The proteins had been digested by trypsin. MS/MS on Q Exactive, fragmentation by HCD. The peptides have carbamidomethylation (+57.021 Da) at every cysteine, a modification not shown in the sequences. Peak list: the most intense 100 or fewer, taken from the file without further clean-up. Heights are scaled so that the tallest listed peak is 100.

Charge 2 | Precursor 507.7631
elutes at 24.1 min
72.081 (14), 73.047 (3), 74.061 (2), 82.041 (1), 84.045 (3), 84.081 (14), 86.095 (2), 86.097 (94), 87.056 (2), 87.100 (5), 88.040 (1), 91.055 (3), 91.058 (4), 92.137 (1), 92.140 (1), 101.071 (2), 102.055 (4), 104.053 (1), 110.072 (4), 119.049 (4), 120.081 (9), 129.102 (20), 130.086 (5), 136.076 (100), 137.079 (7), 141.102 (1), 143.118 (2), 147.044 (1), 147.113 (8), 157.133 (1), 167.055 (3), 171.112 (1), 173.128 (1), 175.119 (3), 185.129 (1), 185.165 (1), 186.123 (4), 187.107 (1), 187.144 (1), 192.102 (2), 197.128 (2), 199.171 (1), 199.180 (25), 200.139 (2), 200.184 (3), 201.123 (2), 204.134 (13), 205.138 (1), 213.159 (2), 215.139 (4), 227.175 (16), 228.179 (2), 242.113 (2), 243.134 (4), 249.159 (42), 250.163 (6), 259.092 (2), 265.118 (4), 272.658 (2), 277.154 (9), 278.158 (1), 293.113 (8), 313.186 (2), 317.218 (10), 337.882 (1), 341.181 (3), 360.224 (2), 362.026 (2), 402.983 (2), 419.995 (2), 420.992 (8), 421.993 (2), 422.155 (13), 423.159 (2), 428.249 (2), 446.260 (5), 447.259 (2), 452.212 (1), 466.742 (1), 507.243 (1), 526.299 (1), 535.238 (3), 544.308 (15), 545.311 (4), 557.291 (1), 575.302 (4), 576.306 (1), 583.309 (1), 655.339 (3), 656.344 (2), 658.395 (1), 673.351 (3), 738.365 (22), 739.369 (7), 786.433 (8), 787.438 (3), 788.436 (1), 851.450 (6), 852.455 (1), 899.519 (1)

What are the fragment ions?
y1 +K at 147.113 | y2 +G at 204.134 | y3 +I at 317.218 | y4 +E at 446.260 | y5 +E at 575.302 | y6 +Y at 738.365 | y7 +L at 851.450 | b2 +YL at 277.154 | y1-H2O at 129.102 | y1-NH3 at 130.086 | y2-H2O at 186.123 | y2-NH3 at 187.107 | y4-H2O at 428.249 | y5-H2O at 557.291 | a2 at 249.159 | int(IG-CO) at 143.118 | int(IG) at 171.112 | int(EI-CO) at 215.139 | int(EI) at 243.134 | int(EE) at 259.092 | int(YE-CO) at 265.118 | int(YE) at 293.113 | int(YEE) at 422.155 | int(LYEE) at 535.238 | E-H2O immonium at 84.045 | K-NH3 immonium at 84.081 | L/I immonium at 86.097 | E immonium at 102.055 | Y immonium at 136.076 | L/I immonium iso1 at 87.100 | Y immonium iso1 at 137.079 | y2 iso1 at 205.138 | a2 iso1 at 250.163 | b2 iso1 at 278.158 | int(YEE) iso1 at 423.159 | y5 iso1 at 576.306 | y6 iso1 at 739.369 | y7 iso1 at 852.455

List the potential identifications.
{"YLYEEIGK": 0.99}
Probably mixed in: ILIEPSGVGK/2 at m/z 506.81, with b2 at 227.175 | y4 at 360.224 | y5 at 447.259 | y6 at 544.308 | y7 at 673.351 | y8 at 786.433 | y9 at 899.519